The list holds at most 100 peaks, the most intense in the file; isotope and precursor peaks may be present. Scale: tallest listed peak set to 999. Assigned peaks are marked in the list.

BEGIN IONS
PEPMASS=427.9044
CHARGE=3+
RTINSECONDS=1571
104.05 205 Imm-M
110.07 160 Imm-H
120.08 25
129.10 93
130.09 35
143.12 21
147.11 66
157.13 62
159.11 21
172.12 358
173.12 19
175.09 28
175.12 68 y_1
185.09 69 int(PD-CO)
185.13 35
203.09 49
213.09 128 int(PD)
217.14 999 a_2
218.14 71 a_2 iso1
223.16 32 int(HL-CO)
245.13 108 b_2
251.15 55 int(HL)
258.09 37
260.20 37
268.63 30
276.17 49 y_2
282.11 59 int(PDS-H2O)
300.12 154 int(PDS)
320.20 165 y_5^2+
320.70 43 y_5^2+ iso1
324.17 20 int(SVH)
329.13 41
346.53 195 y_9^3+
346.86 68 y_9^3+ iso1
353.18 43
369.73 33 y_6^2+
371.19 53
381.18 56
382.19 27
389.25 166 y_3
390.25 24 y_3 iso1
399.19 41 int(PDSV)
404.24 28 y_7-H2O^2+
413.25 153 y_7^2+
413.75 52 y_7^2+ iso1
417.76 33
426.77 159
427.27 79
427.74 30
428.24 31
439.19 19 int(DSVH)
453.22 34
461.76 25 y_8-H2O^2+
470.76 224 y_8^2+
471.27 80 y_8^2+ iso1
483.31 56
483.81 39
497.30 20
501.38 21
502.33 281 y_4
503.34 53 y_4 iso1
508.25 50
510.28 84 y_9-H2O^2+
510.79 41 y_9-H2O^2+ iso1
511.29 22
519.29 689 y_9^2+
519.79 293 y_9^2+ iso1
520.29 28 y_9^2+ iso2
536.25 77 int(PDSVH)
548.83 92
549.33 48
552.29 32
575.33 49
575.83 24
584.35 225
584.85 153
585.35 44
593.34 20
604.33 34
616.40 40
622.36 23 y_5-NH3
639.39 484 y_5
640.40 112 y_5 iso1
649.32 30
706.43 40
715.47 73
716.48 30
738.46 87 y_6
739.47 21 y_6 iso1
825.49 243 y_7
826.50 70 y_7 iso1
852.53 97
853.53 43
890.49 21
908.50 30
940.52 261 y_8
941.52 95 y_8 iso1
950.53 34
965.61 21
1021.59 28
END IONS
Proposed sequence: MIPDSVHLLTR
Certainty: near certain, 99%
Modified residues: none
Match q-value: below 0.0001
Organism: Akkermansia muciniphila
Stretches of unproven order: M1-I2
Probably mixed in: IAMIHVDKLLK, charge 3, m/z 427.60; its peaks: y_1 147.11, b_2 185.13, y_2 260.20, y_4 501.38, y_5 616.40, y_6 715.47, y_7 852.53, b_8 908.50, y_8 965.61, b_9 1021.59

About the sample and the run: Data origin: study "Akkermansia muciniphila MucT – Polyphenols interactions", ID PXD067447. Sampled organism(s): Akkermansia muciniphila ATCC BAA-835. The sample: strain: MucT (ATCC BAA-835); material: cells; medium: basal medium; treatment: vehicle control; time: 21 h. Digested with trypsin. Instrument and fragmentation method: Orbitrap Exploris 480, HCD.